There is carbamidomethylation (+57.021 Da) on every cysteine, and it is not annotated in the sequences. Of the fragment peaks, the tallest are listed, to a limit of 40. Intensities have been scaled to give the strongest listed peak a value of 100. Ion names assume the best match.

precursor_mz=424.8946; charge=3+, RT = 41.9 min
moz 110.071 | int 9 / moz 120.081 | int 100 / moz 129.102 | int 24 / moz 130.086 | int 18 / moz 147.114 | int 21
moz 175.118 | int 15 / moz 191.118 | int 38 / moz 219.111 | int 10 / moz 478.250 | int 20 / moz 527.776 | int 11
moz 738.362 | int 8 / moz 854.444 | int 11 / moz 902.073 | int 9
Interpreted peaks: 147.114 y1, 854.444 y7, 478.250 y8^2, 527.776 y9^2, 219.111 b2, 129.102 y1-H2O, 130.086 y1-NH3, 191.118 a2, 110.071 imm. H, 120.081 imm. F
Peptide candidates:
1. AFVTHDRDLAK (0.90)
Modifications: none
Molecular formula: C56H89N17O17
Calculated monoisotopic mass: 1271.6622 Da
Precursor mass error: -0.2 ppm
Explained intensity: 89%
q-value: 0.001
Observed mass: 1271.662 Da
Order not shown by the fragments: A1-F2, H5-A10

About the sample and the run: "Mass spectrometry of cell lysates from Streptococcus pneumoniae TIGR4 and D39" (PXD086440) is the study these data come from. Species listed for the study: Streptococcus pneumoniae TIGR4 and Streptococcus pneumoniae D39. Experimental condition: strain: TIGR4; genotype: wild type; material: cell lysate; extract: size-exclusion fractions 4-5, >10 kDa, SDS-PAGE band. The digest was prepared with trypsin. Mass spectrometer used: Q Exactive HF.